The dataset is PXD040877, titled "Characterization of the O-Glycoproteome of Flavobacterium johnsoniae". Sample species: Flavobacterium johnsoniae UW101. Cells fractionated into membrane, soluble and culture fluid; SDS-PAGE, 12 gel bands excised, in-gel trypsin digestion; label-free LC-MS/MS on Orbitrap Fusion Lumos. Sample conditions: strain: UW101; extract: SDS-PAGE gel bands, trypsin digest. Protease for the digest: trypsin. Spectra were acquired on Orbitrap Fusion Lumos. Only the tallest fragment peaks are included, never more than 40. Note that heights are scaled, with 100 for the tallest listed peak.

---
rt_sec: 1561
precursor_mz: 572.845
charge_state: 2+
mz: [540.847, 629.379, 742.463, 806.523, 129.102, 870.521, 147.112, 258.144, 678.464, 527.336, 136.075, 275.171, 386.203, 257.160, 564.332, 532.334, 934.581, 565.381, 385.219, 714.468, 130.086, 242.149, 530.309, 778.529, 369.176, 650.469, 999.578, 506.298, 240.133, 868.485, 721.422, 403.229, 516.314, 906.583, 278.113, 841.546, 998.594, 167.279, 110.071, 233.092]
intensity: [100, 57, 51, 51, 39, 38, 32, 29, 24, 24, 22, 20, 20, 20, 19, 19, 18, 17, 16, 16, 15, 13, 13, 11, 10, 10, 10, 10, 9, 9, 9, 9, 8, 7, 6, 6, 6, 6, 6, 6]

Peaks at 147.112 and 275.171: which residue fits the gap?
They sit 128.059 apart, and that matches glutamine (Q) (residue mass 128.059).

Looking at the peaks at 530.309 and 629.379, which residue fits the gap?
Gap of 99.070 observed, consistent with residue mass 99.068 for valine (V).

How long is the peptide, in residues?
Number of residues: 9.

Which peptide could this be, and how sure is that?
1) M[Oxidation]RILVIQQK	confident, 99%

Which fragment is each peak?
precursor-CH4SO++ 540.847
b5+ 629.379
b6+ 742.463
b7-CH4SO+ 806.523
y1-H2O+ 129.102
b7+ 870.521
y1+ 147.112
y2-NH3+ 258.144
b6-CH4SO+ 678.464
y2+ 275.171
y3-NH3+ 386.203
y2-H2O+ 257.160
precursor-NH3++ 564.332
b8-CH4SO+ 934.581
b5-CH4SO+ 565.381
y3-H2O+ 385.219
a6+ 714.468
y1-NH3+ 130.086
int(IQ) 242.149
b4+ 530.309
y3+ 403.229
y4+ 516.314
y7+ 841.546

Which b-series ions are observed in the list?
b4, b5, b6 and b7.

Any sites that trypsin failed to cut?
Missed cleavage count: 1; located after R2.